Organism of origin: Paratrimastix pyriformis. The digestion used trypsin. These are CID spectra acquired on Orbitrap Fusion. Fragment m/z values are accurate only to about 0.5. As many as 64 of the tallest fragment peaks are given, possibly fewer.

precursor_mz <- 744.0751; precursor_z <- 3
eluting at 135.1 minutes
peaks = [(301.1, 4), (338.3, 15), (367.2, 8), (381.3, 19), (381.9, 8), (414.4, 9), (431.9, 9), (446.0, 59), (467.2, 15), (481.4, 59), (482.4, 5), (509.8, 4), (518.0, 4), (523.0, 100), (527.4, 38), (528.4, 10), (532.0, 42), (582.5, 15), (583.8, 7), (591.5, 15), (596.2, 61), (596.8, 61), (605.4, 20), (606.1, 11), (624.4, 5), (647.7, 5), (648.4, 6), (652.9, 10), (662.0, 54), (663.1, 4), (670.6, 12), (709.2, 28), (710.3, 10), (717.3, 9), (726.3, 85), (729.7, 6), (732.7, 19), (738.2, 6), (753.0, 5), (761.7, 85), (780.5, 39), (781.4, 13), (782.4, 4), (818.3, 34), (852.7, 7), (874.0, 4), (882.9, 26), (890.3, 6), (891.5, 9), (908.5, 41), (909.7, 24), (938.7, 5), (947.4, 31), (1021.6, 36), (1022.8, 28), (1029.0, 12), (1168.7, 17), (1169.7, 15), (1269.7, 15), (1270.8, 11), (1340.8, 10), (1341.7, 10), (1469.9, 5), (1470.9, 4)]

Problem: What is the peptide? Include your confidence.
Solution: (tmt)-ALLPHEATFLQALEEYR
Certainty: 99%

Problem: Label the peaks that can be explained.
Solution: {"523.0": "b8-H2O 2+", "726.3": "b11 2+", "761.7": "b12 2+", "596.2": "y4", "481.4": "b7 2+", "446.0": "b6 2+", "662.0": "b10 2+", "532.0": "b8 2+", "908.5": "y7", "780.5": "y6", "527.4": "b3", "1021.6": "y8", "818.3": "b13 2+", "947.4": "b15 2+", "1022.8": "y8 iso1", "882.9": "b14 2+", "909.7": "y7 iso1", "605.4": "b9 2+", "381.3": "b5 2+", "1168.7": "y9", "338.3": "y2", "1169.7": "y9 iso1", "1269.7": "y10", "467.2": "y3", "781.4": "y6 iso1", "1029.0": "b16 2+", "1270.8": "y10 iso1", "528.4": "b3 iso1", "1341.7": "y11 iso1", "652.9": "b10-H2O 2+", "1340.8": "y11", "414.4": "b2", "891.5": "y7-NH3", "852.7": "y14 2+", "738.2": "precursor-H2O 3+", "624.4": "b4", "1469.9": "y12", "301.1": "b1", "1470.9": "y12 iso1"}